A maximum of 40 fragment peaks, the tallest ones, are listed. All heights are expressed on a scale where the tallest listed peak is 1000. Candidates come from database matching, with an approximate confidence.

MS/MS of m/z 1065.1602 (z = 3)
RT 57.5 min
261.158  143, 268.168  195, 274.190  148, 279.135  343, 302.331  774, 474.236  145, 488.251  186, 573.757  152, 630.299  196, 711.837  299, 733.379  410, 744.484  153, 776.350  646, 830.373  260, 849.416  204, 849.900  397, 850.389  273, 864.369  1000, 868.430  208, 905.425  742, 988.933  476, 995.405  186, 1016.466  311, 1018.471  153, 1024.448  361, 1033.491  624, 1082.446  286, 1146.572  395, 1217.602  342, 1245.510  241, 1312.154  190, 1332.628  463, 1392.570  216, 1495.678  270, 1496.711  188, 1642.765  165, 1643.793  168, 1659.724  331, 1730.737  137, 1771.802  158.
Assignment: APSHSQQLHC[Carbamidomethyl]LYEFYDALQGDSWWVR
Confidence: 0.99
Formula: C145H201N39O42S
Precursor mass error: +2.4 ppm
Share of listed intensity explained: 54%
Backbone bonds with an ion: 13 of 25
Measured neutral mass: 3192.459 Da
Termini: one end was not made by the enzyme
Explained peaks: 274.190 is y2, 733.379 is y5, 905.425 is y7, 1033.491 is y8, 1146.572 is y9, 1217.602 is y10, 1332.628 is y11, 1495.678 is y12, 1642.765 is y13, 1771.802 is y14, 849.416 is b8, 573.757 is b10++, 630.299 is b11++, 711.837 is b12++, 776.350 is b13++, 849.900 is b14++, 988.933 is b16++, 1024.448 is b17++, 1016.466 is y8-NH3

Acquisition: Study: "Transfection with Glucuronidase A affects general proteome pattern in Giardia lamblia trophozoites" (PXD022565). Sample organism: Giardia duodenalis assemblage B. Sample details: strain: WBC6; material: trophozoites; genotype: wild type (untransfected); medium: modified TYI-S-33. Digestion was done with trypsin. Spectra were recorded on Q Exactive HF using HCD fragmentation.